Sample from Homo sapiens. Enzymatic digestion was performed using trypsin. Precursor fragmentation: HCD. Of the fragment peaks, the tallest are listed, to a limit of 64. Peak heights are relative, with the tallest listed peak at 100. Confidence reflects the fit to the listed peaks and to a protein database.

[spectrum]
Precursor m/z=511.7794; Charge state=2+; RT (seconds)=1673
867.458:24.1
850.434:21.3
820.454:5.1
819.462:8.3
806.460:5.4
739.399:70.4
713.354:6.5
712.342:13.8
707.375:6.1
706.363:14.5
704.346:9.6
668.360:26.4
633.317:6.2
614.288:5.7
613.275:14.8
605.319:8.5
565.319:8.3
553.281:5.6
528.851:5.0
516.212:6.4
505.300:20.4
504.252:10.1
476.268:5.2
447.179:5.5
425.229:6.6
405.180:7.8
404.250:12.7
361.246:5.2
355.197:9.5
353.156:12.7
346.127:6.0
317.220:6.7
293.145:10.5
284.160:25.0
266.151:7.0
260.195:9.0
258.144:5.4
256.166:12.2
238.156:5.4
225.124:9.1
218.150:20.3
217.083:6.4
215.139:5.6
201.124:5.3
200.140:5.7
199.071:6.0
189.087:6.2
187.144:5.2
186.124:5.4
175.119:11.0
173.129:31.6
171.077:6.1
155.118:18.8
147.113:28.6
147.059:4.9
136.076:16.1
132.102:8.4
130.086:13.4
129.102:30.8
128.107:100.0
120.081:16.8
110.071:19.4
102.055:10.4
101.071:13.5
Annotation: y1 +K (147.113), y2 +A (218.150), y3 +V (317.220), y4 +S (404.250), y5 +T (505.300), y6 +Y (668.360), y7 +A (739.399), y8 +Q (867.458), b2 +[Acetyl]-LQ (284.160), b3 +A (355.197), y1-H2O (129.102), y1-NH3 (130.086), y2-H2O (200.140), y2-NH3 (201.124), y8-NH3 (850.434), y8-H2O^2+ (425.229), b2-H2O (266.151), a1 (128.107), a2 (256.166), int TS-H2O (171.077), int TS (189.087), int SVA (258.144), imm. Q (101.071), imm. Y (136.076)
Putative peptide: [Acetyl]-LQAYTSVAK (99%)
PTMs: acetylation on the N-terminus
Explained intensity: 57%
Species: Homo sapiens
Observed mass: 1021.544 Da
Residues the ladder does not order: none